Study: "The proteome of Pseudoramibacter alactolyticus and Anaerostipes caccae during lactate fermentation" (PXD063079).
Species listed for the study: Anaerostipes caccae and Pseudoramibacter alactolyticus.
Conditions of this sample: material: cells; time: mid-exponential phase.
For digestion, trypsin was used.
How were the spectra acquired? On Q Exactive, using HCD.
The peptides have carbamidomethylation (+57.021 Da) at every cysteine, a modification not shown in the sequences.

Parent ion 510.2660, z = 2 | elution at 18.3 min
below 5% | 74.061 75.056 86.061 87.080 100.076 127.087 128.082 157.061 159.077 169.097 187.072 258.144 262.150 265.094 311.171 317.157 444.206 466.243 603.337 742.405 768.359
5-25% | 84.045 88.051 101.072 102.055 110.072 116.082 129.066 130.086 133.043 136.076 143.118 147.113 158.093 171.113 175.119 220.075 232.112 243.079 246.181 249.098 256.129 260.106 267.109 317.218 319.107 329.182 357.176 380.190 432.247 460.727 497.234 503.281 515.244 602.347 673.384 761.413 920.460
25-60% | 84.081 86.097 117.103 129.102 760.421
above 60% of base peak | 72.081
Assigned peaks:
ion	m/z
imm V	72.081
imm K-17	84.081
y1-18	129.102
y1-17	130.086
imm C(cam)	133.043
internal-AV-28	143.118
y1	147.113
internal-SA	159.077
internal-AV	171.113
internal-AD	187.072
a2	232.112
y2	246.181
internal-SAV	258.144
b2	260.106
y3	317.218
internal-CSA	319.107
internal-SAVA	329.182
internal-AVAD	357.176
y4	432.247
y9^2+	460.727
y5	503.281
y6	602.347
y7	673.384
y8-18	742.405
y8	760.421
y9	920.460
Assignment: VCSAVADAVK
Probability: 0.99
Lower-ranked matches: none
PTMs: only the fixed ones; Molecular formula: C42H74N12O15S; Calculated mass: 1018.5117 Da; Share of listed intensity explained: 58%; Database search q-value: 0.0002; Precursor neutral mass: 1018.517 Da